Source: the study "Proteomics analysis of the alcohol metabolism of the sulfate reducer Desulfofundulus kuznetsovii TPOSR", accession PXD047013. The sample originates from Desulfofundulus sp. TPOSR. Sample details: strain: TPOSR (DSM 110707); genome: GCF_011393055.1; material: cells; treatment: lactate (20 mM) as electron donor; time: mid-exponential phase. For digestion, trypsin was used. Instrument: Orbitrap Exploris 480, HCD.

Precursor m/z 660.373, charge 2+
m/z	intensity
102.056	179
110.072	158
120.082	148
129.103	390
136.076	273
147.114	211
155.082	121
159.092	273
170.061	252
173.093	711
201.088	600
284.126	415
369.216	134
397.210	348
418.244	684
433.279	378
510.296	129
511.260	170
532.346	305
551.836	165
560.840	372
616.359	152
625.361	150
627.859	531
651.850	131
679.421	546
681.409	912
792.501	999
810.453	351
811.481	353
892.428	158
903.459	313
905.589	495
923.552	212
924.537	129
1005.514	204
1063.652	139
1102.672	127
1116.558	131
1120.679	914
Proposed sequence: PADLLEPGLPAAR (high, 85%)
PTMs: none
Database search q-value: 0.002
Order taken from the database: P1-D3, P7-R13
Peak annotations:
m/z 102.056: imm. E
m/z 284.126: b_3
m/z 369.216: a_4
m/z 397.210: b_4
m/z 510.296: b_5
m/z 681.409: y_7
m/z 810.453: y_8